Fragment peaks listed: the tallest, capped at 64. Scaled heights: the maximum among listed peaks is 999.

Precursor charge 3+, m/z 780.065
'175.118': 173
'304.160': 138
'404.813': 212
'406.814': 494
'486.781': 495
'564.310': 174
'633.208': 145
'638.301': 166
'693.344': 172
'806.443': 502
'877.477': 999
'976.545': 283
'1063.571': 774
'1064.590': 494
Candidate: PTFSQMQLENVSVALEFLER (90%)
Mods: none
Chemical formula: C104H164N26O33S
Calculated monoisotopic mass: 2337.1675 Da
Precursor neutral mass: 2337.173 Da
Peak annotations:
m/z 175.118: y1
m/z 304.160: y2
m/z 564.310: y4
m/z 693.344: y5
m/z 806.443: y6
m/z 877.477: y7
m/z 976.545: y8
m/z 1063.571: y9

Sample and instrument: Source organism: Xenopus laevis. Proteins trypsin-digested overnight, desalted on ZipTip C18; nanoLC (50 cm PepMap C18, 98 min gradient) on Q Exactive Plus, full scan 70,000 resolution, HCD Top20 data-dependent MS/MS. Cleavage enzyme: trypsin. Data acquired on Q Exactive Plus.